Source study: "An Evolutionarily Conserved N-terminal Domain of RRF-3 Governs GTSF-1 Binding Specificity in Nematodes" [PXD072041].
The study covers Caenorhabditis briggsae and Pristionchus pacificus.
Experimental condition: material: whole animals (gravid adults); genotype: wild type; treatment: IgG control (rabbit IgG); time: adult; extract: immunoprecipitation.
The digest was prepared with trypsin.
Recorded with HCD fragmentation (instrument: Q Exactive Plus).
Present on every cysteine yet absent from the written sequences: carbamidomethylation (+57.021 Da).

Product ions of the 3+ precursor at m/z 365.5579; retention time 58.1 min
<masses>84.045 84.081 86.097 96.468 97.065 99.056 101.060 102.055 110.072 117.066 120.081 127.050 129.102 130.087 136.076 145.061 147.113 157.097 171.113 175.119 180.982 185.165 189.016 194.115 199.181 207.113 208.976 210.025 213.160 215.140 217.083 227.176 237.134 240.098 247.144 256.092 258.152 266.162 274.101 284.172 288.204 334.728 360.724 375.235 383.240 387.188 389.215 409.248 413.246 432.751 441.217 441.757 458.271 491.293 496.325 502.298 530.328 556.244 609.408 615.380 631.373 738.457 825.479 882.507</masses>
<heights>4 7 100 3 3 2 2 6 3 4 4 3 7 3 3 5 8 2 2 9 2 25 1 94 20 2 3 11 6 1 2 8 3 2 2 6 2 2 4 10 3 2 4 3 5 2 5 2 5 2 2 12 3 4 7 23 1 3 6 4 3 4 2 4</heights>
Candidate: LVGSELLVHK
ID confidence: confident, 99%
Calculated monoisotopic mass: 1093.6495 Da
Precursor mass error: +2.1 ppm
Cleavages seen: 9 of 9
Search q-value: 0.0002
Protein's organism: Pristionchus pacificus
Stretches of unproven order: none
Marked peaks: E-H2O immonium = 84.045, K-NH3 immonium = 84.081, L/I immonium = 86.097, E immonium = 102.055, H immonium = 110.072, int GS-CO = 117.066, int GS-H2O = 127.050, y1-H2O = 129.102, y1-NH3 = 130.087, int GS = 145.061, y1 = 147.113, int VG = 157.097, a2 = 185.165, int LL-CO = 199.181, b2 = 213.160, int SE = 217.083, int LL = 227.176, int VH = 237.134, int GSE-H2O = 256.092, y2-H2O = 266.162, int GSE = 274.101, y2 = 284.172, y6-H2O²⁺ = 360.724, y3 = 383.240, int GSEL = 387.188, y7²⁺ = 413.246, y8-H2O²⁺ = 432.751, y8²⁺ = 441.757, y9²⁺ = 491.293, y4 = 496.325, y5 = 609.408, y6 = 738.457, y7 = 825.479, y8 = 882.507